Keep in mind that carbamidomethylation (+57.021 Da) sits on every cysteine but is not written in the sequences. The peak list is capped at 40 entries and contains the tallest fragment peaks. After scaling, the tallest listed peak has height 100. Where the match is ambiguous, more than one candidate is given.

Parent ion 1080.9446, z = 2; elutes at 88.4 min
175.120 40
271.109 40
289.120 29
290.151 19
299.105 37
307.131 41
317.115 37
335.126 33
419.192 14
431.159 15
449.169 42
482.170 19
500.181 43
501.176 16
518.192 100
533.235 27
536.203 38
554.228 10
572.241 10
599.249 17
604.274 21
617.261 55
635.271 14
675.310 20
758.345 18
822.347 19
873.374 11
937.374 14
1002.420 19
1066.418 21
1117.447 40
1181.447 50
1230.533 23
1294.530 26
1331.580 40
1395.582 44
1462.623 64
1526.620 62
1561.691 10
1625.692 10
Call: [+42.0106]-EYNSVMTLDEDM[+15.9949]AANEDR
Estimated confidence: fairly confident
Also possible: none found
Molecular formula: C86H133N23O38S2
Monoisotopic mass: 2159.8623 Da
Mass error: +5.7 ppm
Intensity explained: 82%
Bonds covered: 16 of 17
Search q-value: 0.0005
Ion assignments:
- y1, 175.120
- y2, 290.151
- y3, 419.192
- y4, 533.235
- y5, 604.274
- y6, 675.310
- y7, 822.347
- y8, 937.374
- y9, 1066.418
- y10, 1181.447
- y11, 1294.530
- y12, 1395.582
- y13, 1526.620
- y14, 1625.692
- b2, 335.126
- b3, 449.169
- b4, 536.203
- b5, 635.271
- y7-CH4SO, 758.345
- y8-CH4SO, 873.374
- y9-CH4SO, 1002.420
- y10-CH4SO, 1117.447
- y11-CH4SO, 1230.533
- y12-CH4SO, 1331.580
- y13-CH4SO, 1462.623
- y14-CH4SO, 1561.691
- b2-H2O, 317.115
- b3-H2O, 431.159
- b4-H2O, 518.192
- b5-H2O, 617.261
- a2, 307.131

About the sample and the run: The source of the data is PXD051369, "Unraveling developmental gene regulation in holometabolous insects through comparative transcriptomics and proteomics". The analysed material came from Bombyx mori. Experimental condition: material: whole animal; time: egg, freshly laid (white); stage: egg. Proteins were cut into peptides with trypsin. Run on Orbitrap Exploris 480, fragmented with HCD.